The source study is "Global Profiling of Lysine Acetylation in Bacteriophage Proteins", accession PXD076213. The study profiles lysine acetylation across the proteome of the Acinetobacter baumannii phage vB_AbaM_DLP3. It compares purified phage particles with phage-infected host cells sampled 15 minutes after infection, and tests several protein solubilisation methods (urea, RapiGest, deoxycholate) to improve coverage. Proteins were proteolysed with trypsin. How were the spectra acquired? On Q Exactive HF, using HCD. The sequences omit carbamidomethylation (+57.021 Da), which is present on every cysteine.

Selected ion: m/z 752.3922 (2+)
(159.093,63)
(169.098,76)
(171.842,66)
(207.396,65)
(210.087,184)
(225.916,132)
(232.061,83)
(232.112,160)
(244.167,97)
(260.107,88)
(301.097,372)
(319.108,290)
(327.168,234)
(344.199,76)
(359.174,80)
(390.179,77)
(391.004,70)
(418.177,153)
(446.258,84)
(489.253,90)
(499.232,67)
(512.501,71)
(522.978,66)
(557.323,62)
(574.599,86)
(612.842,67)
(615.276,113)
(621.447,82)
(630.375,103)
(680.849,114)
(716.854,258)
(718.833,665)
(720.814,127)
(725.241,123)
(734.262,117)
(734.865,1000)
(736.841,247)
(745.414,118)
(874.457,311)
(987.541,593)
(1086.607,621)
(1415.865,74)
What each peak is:
- b3-H2O, 301.097
- b3, 319.108
- int CVV, 359.174
- a4, 390.179
- b4, 418.177
- y4, 446.258
- b5-H2O, 499.232
- y6, 630.375
- y7, 745.414
- y8, 874.457
- y9, 987.541
- y10, 1086.607
Putative IDs: {"GTCVVIEDLADAIK": "high"}
Calculated monoisotopic mass: 1502.7650 Da
Error: +3.2 ppm
Explained intensity: 38%
Cleavages seen: 7 of 13
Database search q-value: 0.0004
Precursor neutral mass: 1502.770 Da
Stretches of unproven order: G1-C3, L9-A10, D11-K14